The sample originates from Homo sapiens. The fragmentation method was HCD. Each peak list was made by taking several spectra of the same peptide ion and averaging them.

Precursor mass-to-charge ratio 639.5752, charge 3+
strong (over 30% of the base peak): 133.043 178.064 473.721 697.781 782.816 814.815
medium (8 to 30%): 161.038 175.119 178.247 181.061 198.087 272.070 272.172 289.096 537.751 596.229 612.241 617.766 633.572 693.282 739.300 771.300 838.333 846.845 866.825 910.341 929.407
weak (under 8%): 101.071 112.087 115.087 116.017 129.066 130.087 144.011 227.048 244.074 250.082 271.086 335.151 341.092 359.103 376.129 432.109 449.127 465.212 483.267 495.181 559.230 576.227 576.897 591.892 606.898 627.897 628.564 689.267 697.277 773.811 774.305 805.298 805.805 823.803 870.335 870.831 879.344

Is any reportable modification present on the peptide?
Yes, it carries carbamidomethylation on C1, oxidation on M4, carbamidomethylation on C5, carbamidomethylation on C6, carbamidomethylation on C10 and carbamidomethylation on C11.

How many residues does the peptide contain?
A total of 14 residues.

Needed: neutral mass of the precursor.
Mass (neutral) 1915.704 Da, computed as (m/z − 1.00728) × 3.

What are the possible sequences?
C(+57.02)QSM(+15.99)C(+57.02)C(+57.02)QPTC(+57.02)C(+57.02)RPR - 99%

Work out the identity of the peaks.
y12-CH4SO^2 782.816 | y12^2 814.815 | y10^2 697.781 | a1 133.043 | y7^2 473.721 | y9^2 617.766 | b2 289.096 | y11-CH4SO^2 739.300 | y11^2 771.300 | b2-NH3 272.070 | y2 272.172 | p-H2O^3 633.572 | y1 175.119 | y8^2 537.751 | y7-NH3 929.407 | y13-NH3^2 M+1 870.831 | y12-H2O^2 805.805 | y13-NH3^2 870.335 | Imm-R-NH3 112.087 | b3 376.129 | y10-NH3^2 689.267 | b2-H2O 271.086 | b3-NH3 359.103 | y7-NH3^2 465.212 | internal-C(+57.02)C(+57.02)Q 449.127 | Imm-Q 101.071

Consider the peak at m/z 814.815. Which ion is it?
The peak at m/z 814.815 is y12^2: the last 12 residues (SMCCQPTCCRPR), charge 2+.

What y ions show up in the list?
y1, y2, y7, y8, y9, y10, y11 and y12.

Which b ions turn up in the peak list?
b2 and b3.

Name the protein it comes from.
Keratin-associated protein 4-11 (KRTAP4-11, Q9BYQ6), residues 90 to 103.